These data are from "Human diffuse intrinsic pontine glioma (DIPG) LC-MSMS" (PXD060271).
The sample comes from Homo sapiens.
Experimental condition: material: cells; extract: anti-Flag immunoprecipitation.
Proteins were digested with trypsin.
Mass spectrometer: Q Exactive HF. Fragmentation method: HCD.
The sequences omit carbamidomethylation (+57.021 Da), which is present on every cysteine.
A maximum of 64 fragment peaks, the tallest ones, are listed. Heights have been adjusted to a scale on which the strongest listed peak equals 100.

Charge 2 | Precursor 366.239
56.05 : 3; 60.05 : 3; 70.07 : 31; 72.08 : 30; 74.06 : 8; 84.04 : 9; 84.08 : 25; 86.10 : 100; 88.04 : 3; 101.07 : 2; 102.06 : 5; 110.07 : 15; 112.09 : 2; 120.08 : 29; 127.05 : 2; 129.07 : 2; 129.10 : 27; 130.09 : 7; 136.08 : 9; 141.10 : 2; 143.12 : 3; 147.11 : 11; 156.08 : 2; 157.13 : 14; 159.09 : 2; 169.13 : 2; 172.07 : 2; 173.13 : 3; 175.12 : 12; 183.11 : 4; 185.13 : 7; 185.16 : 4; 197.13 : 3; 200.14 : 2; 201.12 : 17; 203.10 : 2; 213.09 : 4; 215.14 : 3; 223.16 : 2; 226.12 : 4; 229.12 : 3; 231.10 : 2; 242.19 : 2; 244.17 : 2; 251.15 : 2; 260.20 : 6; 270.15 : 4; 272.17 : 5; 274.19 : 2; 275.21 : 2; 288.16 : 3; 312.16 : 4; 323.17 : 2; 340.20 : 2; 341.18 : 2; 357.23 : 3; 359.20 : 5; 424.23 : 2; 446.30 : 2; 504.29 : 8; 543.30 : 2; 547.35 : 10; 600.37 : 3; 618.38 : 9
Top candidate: LATSVLK
Match probability: 98%
Calculated monoisotopic mass: 730.4589 Da
Share of listed intensity explained: 55%
Source protein: RNA polymerase-associated protein CTR9 homolog (CTR9, Q6PD62)
Taxon: Homo sapiens
Measured neutral mass: 730.463 Da
Stretches of unproven order: S4-V5
Ion assignments: imm L/I = 86.10, imm V = 72.08, y1-18 = 129.10, imm K-17 = 84.08, a2 = 157.13, y1 = 147.11, y5 = 547.35, y6 = 618.38, imm T = 74.06, b2 = 185.13, y1-17 = 130.09, y2 = 260.20, internal-TSV-18 = 270.15, y6-18 = 600.37, y4-17(2+) = 215.14, internal-TSV = 288.16, imm S = 60.05, y4 = 446.30, y2-18 = 242.19